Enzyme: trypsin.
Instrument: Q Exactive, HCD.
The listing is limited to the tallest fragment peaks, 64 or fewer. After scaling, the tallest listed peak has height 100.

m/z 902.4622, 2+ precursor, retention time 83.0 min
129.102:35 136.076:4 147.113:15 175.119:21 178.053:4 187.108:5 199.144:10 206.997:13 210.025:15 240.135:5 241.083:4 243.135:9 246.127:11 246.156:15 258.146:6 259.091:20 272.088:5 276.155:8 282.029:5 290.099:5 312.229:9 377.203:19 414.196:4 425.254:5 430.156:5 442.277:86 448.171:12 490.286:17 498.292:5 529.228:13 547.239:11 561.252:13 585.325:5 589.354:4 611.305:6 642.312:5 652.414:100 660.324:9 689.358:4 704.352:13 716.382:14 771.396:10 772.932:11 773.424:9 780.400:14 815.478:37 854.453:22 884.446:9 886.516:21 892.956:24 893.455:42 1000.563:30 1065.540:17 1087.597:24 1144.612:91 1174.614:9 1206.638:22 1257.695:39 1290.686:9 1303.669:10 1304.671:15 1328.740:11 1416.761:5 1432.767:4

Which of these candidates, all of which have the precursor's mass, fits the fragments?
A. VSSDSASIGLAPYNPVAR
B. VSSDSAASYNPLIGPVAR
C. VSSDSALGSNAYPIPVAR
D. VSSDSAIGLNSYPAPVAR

VSSDSALGSNAYPIPVAR, choice C. The counts of b and y ions that match are 8 for A, 7 for B, 14 for C and 11 for D.

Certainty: firm
Ions assigned:
mz,ion
136.076,imm Y
175.119,y1
187.108,b2
240.135,internal-LGS-H2O
246.156,y2
258.146,internal-LGS
272.088,internal-SSD-H2O
290.099,internal-SSD
425.254,y4-NH3
442.277,y4
529.228,b6-H2O
547.239,b6
642.312,b7-H2O
652.414,y6
660.324,b7
815.478,y7
886.516,y8
893.455,prec-H2O^2
1000.563,y9
1087.597,y10
1144.612,y11
1257.695,y12
1328.740,y13